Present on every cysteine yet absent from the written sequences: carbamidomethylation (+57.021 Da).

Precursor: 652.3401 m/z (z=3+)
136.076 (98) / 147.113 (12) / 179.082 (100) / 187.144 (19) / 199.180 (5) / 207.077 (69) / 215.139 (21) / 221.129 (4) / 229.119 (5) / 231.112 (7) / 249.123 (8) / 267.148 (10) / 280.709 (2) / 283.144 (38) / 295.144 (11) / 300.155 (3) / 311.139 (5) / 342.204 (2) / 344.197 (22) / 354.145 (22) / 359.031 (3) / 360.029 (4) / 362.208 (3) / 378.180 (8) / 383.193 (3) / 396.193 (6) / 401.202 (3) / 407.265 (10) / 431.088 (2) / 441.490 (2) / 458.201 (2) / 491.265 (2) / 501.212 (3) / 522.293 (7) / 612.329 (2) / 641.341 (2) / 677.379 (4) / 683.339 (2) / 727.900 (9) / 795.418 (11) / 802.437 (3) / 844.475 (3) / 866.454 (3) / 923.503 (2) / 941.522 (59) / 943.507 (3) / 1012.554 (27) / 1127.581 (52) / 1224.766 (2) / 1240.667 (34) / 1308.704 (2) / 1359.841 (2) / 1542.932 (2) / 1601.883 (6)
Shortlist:
1) [+43.0058]-YFFTLIDAPGHKDFIK (very likely)
Error: -0.2 ppm; Explained intensity: 87%; Protein: Elongation factor 1-alpha (ef1a, A0A060HQ54); Location: 87-102; Stretches of unproven order: G10-K12, F14-I15
Peak labels:
136.076 (98) (Y immonium) / 147.113 (12) (y1) / 179.082 (100) (a1) / 187.144 (19) (internal TL-CO) / 199.180 (5) (?) / 207.077 (69) (b1) / 215.139 (21) (internal TL) / 221.129 (4) (internal FT-CO) / 229.119 (5) (internal ID) / 231.112 (7) (internal FT-H2O) / 249.123 (8) (internal FT) / 267.148 (10) (internal FF-CO) / 280.709 (2) (?) / 283.144 (38) (?) / 295.144 (11) (internal FF) / 300.155 (3) (internal IDA) / 311.139 (5) (?) / 342.204 (2) (internal LID) / 344.197 (22) (internal FTL-H2O) / 354.145 (22) (b2) / 359.031 (3) (?) / 360.029 (4) (?) / 362.208 (3) (internal FTL) / 378.180 (8) (internal FFT-H2O) / 383.193 (3) (?) / 396.193 (6) (internal FFT) / 401.202 (3) (?) / 407.265 (10) (y3) / 431.088 (2) (?) / 441.490 (2) (?) / 458.201 (2) (?) / 491.265 (2) (?) / 501.212 (3) (b3) / 522.293 (7) (y4) / 612.329 (2) (y11-NH3²⁺) / 641.341 (2) (?) / 677.379 (4) (y12²⁺) / 683.339 (2) (?) / 727.900 (9) (y13²⁺) / 795.418 (11) (?) / 802.437 (3) (?) / 844.475 (3) (y7) / 866.454 (3) (y15-NH3²⁺) / 923.503 (2) (y8-H2O) / 941.522 (59) (y8) / 943.507 (3) (?) / 1012.554 (27) (y9) / 1127.581 (52) (y10) / 1224.766 (2) (?) / 1240.667 (34) (y11) / 1308.704 (2) (?) / 1359.841 (2) (?) / 1542.932 (2) (?) / 1601.883 (6) (y14)

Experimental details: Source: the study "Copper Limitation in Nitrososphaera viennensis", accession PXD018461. Species: Nitrososphaera viennensis EN76. Enzyme: trypsin. The instrument used was Q Exactive Plus. The software merged each recognised isotope cluster into one peak at charge 1.